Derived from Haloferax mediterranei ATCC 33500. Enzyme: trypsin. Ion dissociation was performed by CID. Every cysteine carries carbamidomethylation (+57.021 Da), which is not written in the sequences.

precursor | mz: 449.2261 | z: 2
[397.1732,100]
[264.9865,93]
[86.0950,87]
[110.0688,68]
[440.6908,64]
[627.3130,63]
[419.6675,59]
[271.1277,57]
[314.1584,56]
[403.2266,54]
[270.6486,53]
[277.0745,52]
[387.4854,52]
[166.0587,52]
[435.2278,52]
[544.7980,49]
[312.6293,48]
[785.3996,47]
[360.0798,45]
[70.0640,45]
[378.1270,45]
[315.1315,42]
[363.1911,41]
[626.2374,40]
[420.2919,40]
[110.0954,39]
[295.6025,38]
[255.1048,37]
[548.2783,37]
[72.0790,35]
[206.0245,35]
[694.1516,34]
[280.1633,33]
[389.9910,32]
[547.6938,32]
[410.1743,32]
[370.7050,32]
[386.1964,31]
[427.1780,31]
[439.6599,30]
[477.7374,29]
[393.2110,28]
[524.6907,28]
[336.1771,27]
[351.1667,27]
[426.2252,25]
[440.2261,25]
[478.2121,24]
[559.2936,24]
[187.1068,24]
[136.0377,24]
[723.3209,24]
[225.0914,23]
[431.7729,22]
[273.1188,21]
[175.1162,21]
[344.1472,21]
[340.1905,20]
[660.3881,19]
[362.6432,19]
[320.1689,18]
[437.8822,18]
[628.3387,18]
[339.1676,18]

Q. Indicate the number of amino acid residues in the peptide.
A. 7 residues long.

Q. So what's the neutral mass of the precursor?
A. Multiplying (m/z − 1.00728) by 2 gives a neutral mass of 896.438 Da.

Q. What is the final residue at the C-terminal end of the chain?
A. Arginine, i.e. R.

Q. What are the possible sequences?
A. (fo)-ELSHIDR - 85%

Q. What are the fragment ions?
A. 86.0950 immonium L/I, 110.0688 immonium H, 175.1162 y1+, 270.6486 y4++, 271.1277 b2+, 273.1188 y2-NH3+, 314.1584 y5++, 370.7050 y6++, 386.1964 y3-NH3+, 403.2266 y3+, 440.2261 precursor-H2O++, 627.3130 y5+, 723.3209 b6+

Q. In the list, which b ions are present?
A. b2 and b6.

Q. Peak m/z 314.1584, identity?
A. The signal at m/z 314.1584 is annotated y5++: the last 5 residues (SHIDR), charge 2+.